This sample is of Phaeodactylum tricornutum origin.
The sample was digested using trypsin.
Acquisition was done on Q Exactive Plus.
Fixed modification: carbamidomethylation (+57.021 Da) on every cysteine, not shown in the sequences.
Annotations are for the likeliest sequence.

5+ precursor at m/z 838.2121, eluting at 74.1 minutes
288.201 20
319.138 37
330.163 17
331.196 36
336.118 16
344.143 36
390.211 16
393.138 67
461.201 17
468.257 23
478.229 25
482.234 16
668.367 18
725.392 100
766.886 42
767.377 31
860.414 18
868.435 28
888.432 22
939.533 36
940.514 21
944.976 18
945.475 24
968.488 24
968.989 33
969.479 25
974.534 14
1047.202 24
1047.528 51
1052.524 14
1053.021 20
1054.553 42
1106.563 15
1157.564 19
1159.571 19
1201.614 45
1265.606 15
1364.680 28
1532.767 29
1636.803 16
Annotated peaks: y3 +SPK 331.196, y4 +H 468.257, y6 +TV 668.367, y7 +G 725.392, y9 +TL 939.533, y10 +D 1054.553, y11 +F 1201.614, y12 +Y 1364.680, y14 +PA 1532.767, y14²⁺ 766.886, y17²⁺ +AGD 888.432, y18²⁺ +L 944.976, b4 393.138, internal SEL 330.163, internal GYD 336.118, internal DLD 344.143, internal NKF 390.211, y18²⁺ isotope 945.475
ID: GGYDLDVSELFDGNNKFIADKLAGDPAYFDTLGTVHSPK
Confidence: 90%
Formula: C189H280N46O62 | Precursor mass error: +1.7 ppm | Share of listed intensity explained: 55% | Bonds covered: 12 of 38 | Observed mass: 4186.024 Da